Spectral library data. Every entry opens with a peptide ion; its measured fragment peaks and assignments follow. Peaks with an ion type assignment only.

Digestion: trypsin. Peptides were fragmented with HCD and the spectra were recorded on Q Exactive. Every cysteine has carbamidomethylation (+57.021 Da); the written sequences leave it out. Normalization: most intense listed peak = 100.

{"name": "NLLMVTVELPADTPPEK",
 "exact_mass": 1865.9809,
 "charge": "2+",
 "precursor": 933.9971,
 "m_z": [129.1028,130.0869,147.1136,173.1291,183.1139,200.1397,201.1240,217.1366,228.1351,245.1320,282.1817,313.2252,332.1619,341.2193,373.2092,385.1710,452.2514,455.2330,470.2629,472.2603,553.3024,571.3128,654.3663,655.3577,672.3823,686.3342,753.4299,854.4266,900.4769,967.5185,1078.5367,1096.5538,1195.6288,1296.6709,1395.7371,1397.7269,1526.7943],
 "relInt": [7.4,5.8,9.8,10.1,5.8,31.8,13.0,3.5,47.6,9.6,6.2,15.4,3.3,100.0,8.3,3.5,7.5,6.2,91.7,30.0,7.7,52.2,12.1,7.5,4.7,7.6,3.3,79.7,7.3,27.7,8.1,34.5,15.2,57.9,25.9,6.0,17.4],
 "annotation": ["y1-H2O","y1-NH3","y1","internal VT-CO","internal VT-H2O","a2","internal VT","internal LM-CO","b2","internal LM","internal LPA","a3","internal MVT","b3","y3","internal PADT","y4-H2O","b4-NH3","y4","b4","y5-H2O","y5","b6-H2O","b6-NH3","b6","y6","b7-H2O","y8","b8","y9","y10-H2O","y10","y11","b12","y13","b13","y14"]}
Confidence in the match: confident

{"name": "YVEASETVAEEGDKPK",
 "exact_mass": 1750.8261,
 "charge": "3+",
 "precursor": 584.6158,
 "m_z": [102.0555,129.1024,136.0759,147.1133,173.0922,199.0710,201.0879,201.1230,213.0870,217.0818,229.1187,231.0970,235.1444,244.1661,263.1390,372.2607,392.1793,544.3087,645.3185,673.3525,680.8331,736.3508,745.3550,802.3926,873.4322,972.4980,1073.5414,1289.6222],
 "relInt": [13.5,15.6,100.0,12.2,6.6,5.4,8.1,7.5,6.4,5.1,5.7,4.9,71.4,13.2,15.3,7.9,4.6,11.3,9.0,14.3,6.5,9.4,15.8,18.8,40.1,13.7,11.5,5.3],
 "annotation": ["immonium E","y1-H2O","immonium Y","y1","internal EA-CO","internal SE-H2O","internal EA","internal TV","internal ET-H2O","internal SE","internal VE","internal ET","a2","y2","b2","y3","b3","y5","y12++","y6","y13++","y14-H2O++","y14++","y7","y8","y9","y10","y12"]}
Confidence in the match: confident

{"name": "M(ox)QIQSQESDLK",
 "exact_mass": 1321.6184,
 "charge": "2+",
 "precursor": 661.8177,
 "m_z": [101.0714,102.0547,104.0524,129.1026,130.0866,147.1132,212.1034,242.1499,259.0743,260.1972,276.1017,325.1878,327.1295,345.1418,375.2191,389.1876,459.2196,462.2582,517.2380,591.2971,629.8199,653.2949,702.3235,719.3553,806.3906,916.4373,917.4239,934.4479,1047.5337,1158.5762],
 "relInt": [31.7,7.9,6.5,35.1,13.0,33.1,25.1,10.3,27.5,37.9,100.0,17.6,12.4,14.8,6.5,62.8,7.1,21.6,7.2,17.8,14.6,7.6,7.1,11.8,79.0,23.4,56.3,80.8,84.1,12.1],
 "annotation": ["immonium Q","immonium E","immonium M","y1-H2O","y1-NH3","y1","b2-CH4SO","internal QI","b2-NH3","y2","b2","b3-CH4SO","internal SQE-H2O","internal SQE","y3","b3","y8-NH3++","y4","b4","y5","prec-CH4SO++","prec-NH3++","y6-NH3","y6","y7","y8-H2O","y8-NH3","y8","y9","y10-NH3"]}
Confidence in the match: confident

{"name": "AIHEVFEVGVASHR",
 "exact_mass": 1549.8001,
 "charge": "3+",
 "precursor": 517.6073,
 "m_z": [102.0555,110.0716,120.0812,129.1026,157.0972,157.1335,175.1194,200.1094,225.0977,235.6276,267.1094,277.1184,285.1628,312.1785,313.6717,322.1892,363.2050,399.2108,413.7083,423.2365,451.2300,470.2480,550.3001,569.3151,608.3291,609.3192,626.3383,697.3651,725.4055,826.4083,854.4573,925.4874,982.4979],
 "relInt": [14.8,24.7,100.0,24.0,6.6,9.0,34.8,2.6,2.9,8.9,9.5,8.1,5.5,3.7,8.5,13.6,3.2,33.5,2.5,2.4,28.3,87.9,31.6,23.7,2.5,6.3,93.3,26.3,19.1,39.1,3.3,3.5,17.1],
 "annotation": ["immonium E","immonium H","immonium F","internal VG-CO","internal VG","a2","y1","y3++","internal SH","y4++","internal HE","internal FE","y5++","y2","y6++","b3","y7++","y3","b7++","a4","b4","y4","b5","y5","y6-H2O","y6-NH3","y6","b6","y7","b7","y8","b8","b9"]}
Confidence in the match: confident

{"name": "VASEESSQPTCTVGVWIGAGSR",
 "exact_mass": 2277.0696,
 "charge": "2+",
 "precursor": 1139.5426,
 "m_z": [171.1132,175.1183,199.0713,217.0825,258.1447,259.0928,303.1309,319.1738,328.1123,346.1239,369.1769,387.1867,390.2087,417.1626,433.1580,447.2317,488.2347,498.2206,516.2309,559.2528,560.3174,585.2529,603.2672,672.2816,690.2927,730.8715,746.3962,800.3397,818.3545,845.4573,902.4863,1001.5513,1102.6021,1262.6145,1363.6697,1442.7275,1443.7073,1460.7340,1571.7694,1588.7913,1675.8195,1762.8826,1891.9066],
 "relInt": [1.4,1.5,2.7,4.9,1.5,2.6,1.2,7.2,2.9,6.4,3.2,2.9,2.6,3.9,2.8,28.1,1.4,4.2,5.2,1.4,11.8,3.8,1.3,3.6,1.5,3.7,33.0,7.2,8.9,3.4,24.2,7.7,8.7,6.9,3.8,2.9,2.9,100.0,1.5,7.7,6.6,6.0,1.2],
 "annotation": ["b2","y1","internal SE-H2O","internal SE","b3","internal EE","internal SSQ","y3","internal SEE-H2O","internal SEE","b4-H2O","b4","y4","internal ASEE","internal SEES","y5","a5","b5-H2O","b5","internal PTCTV","y6","b6-H2O","b6","b7-H2O","b7","y14++","y7","b8-H2O","b8","y8","y9","y10","y11","y12","y13","y14-H2O","y14-NH3","y14","y15-NH3","y15","y16","y17","y18"]}
Confidence in the match: confident